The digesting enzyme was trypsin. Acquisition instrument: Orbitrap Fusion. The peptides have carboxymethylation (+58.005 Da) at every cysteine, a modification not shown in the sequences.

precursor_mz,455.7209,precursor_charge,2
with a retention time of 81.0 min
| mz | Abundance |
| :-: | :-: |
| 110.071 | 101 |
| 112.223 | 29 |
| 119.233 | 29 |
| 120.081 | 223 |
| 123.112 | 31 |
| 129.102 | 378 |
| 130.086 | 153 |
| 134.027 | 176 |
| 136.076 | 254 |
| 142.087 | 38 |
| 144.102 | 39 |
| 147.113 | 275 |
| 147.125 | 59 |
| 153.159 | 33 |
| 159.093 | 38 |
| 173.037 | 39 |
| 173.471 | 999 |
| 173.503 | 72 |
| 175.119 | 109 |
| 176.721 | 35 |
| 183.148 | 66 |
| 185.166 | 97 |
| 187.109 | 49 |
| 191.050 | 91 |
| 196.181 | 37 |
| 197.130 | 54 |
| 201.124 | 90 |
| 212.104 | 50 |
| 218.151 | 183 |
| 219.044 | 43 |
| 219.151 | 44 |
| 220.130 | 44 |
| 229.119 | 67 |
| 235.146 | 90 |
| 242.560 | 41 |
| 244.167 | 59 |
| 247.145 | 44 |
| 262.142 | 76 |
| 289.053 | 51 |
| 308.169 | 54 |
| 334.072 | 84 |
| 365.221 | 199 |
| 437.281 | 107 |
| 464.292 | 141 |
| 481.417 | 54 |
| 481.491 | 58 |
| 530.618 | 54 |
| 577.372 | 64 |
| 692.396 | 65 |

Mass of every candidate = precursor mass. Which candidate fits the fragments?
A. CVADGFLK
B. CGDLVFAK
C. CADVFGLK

B. Matched b and y ion counts: 2 for A, 8 for B and 2 for C.

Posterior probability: 99%
Fragment assignments:
  120.081 imm. F
  129.102 y1-H2O+
  130.086 y1-NH3+
  134.027 a1+
  147.113 y1+
  191.050 a2+
  201.124 y2-NH3+
  218.151 y2+
  219.044 b2+
  334.072 b3+
  365.221 y3+
  464.292 y4+
  577.372 y5+
  692.396 y6+